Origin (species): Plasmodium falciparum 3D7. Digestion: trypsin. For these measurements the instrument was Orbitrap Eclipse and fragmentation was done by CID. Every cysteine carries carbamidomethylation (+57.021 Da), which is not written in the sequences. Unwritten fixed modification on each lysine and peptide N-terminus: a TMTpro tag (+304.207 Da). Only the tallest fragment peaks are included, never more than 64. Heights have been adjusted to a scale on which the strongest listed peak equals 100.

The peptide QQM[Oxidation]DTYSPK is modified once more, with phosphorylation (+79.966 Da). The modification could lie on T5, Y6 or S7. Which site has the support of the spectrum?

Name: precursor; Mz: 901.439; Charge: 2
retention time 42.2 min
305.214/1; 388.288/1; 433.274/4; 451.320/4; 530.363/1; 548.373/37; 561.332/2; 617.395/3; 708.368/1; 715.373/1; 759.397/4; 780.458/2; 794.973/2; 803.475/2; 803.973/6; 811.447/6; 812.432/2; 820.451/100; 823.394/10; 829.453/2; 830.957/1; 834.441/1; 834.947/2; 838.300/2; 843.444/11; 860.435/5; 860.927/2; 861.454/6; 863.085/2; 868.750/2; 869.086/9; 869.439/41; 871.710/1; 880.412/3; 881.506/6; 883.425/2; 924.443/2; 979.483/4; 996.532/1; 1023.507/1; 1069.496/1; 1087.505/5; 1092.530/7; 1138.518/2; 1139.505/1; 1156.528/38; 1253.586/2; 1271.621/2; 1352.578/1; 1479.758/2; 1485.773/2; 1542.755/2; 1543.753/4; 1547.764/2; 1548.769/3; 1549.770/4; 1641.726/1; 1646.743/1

The modification lies on S7, hence QQM[Oxidation]DTYS[Phospho]PK. Ion evidence (y3 at 715.373 and b6 at 1087.505) fits S7, not Y6. A fit to y3 at 715.373, b5 at 924.443 and b6 at 1087.505 is obtained with S7 and not with T5.

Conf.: very strong
Annotated peaks: 305.214: intact tag, 433.274: b1, 451.320: y1, 530.363: y2-H2O, 548.373: y2, 561.332: b2, 617.395: y3-H3PO4, 708.368: b3, 715.373: y3, 759.397: b4-CH4SO, 780.458: y4-H3PO4, 823.394: b4, 869.439: prec-CH4SO²⁺, 881.506: y5-H3PO4, 924.443: b5, 979.483: y5, 996.532: y6-H3PO4, 1023.507: b6-CH4SO, 1069.496: b6-H2O, 1087.505: b6, 1156.528: b7-H3PO4, 1253.586: b8-H3PO4, 1271.621: y8-H3PO4, 1352.578: y8-NH3